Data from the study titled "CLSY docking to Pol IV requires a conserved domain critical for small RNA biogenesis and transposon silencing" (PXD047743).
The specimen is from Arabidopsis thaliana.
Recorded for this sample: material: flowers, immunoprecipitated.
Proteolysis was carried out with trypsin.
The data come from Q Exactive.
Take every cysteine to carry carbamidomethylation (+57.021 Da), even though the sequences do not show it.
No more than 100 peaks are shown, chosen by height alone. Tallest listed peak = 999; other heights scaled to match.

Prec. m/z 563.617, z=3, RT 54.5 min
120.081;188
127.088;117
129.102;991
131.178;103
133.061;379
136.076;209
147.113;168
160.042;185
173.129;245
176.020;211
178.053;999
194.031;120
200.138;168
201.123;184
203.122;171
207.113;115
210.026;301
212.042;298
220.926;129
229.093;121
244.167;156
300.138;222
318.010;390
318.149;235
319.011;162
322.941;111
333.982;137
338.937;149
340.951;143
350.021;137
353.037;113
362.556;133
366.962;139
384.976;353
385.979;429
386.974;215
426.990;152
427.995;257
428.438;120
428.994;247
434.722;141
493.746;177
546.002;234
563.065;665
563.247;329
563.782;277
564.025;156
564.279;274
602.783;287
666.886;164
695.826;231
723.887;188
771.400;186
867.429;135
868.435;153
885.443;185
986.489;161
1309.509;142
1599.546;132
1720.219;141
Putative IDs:
* AKVWSMTGGPNCRPK [90%]
Mods: only the fixed ones | Chemical formula: C72H117N23O20S2 | Monoisotopic mass: 1687.8287 Da | Explained intensity: 20% | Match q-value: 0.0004 | Precursor neutral mass: 1687.829 Da | Order not shown by the fragments: A1-K2, S5-M6, P10-R13
Peak annotations: 147.113: y1 | 244.167: y2 | 771.400: y6 | 885.443: y8 | 986.489: y9 | 493.746: y9(2+) | 602.783: y11(2+) | 695.826: y12(2+) | 200.138: b2 | 129.102: y1-H2O